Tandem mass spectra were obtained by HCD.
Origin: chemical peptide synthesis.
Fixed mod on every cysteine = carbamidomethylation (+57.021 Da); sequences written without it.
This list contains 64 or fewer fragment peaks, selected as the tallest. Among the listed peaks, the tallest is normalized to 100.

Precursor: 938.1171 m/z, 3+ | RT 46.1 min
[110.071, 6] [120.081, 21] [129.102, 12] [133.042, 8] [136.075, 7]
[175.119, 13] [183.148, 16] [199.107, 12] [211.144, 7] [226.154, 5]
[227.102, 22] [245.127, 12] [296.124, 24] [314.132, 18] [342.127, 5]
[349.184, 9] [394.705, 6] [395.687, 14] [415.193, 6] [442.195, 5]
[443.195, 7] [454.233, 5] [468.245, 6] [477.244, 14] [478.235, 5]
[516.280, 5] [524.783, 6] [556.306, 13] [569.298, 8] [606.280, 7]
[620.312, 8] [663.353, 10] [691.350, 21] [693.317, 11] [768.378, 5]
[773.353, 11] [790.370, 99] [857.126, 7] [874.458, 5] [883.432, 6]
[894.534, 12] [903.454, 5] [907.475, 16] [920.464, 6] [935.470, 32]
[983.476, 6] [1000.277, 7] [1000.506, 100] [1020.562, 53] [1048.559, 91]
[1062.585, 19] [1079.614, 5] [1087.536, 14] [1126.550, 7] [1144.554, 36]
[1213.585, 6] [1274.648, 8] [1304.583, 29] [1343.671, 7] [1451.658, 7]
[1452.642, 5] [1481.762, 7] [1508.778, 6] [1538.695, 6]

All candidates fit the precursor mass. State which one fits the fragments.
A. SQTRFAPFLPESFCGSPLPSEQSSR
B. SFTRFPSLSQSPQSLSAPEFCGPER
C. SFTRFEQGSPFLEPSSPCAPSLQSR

A = SQTRFAPFLPESFCGSPLPSEQSSR. Matched b and y fragment ions: 23 for A, 1 for B and 2 for C.

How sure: 0.99
Explained peaks:
120.081,immonium F
133.042,immonium C(cam)
175.119,y(1)
183.148,LP-CO internal
199.107,PE-CO internal
211.144,LP internal
227.102,PE internal
245.127,y(2)-NH3
296.124,PES-H2O internal
314.132,PES internal
349.184,y(3)
394.705,b(7) 2+
395.687,y(7) 2+
442.195,PSEQ internal
468.245,b(8) 2+
477.244,y(4)
524.783,b(9) 2+
606.280,y(5)
620.312,b(5)
663.353,a(6)
691.350,b(6)
693.317,y(6)
773.353,y(7)-NH3
790.370,y(7)
903.454,y(8)
907.475,a(8)
935.470,b(8)
983.476,y(9)-NH3
1000.506,y(9)
1020.562,a(9)
1048.559,b(9)
1087.536,y(10)
1126.550,y(11)-H2O
1144.554,y(11)
1274.648,b(11)
1304.583,y(12)
1343.671,b(12)-H2O
1451.658,y(13)
1508.778,b(13)
1538.695,y(14)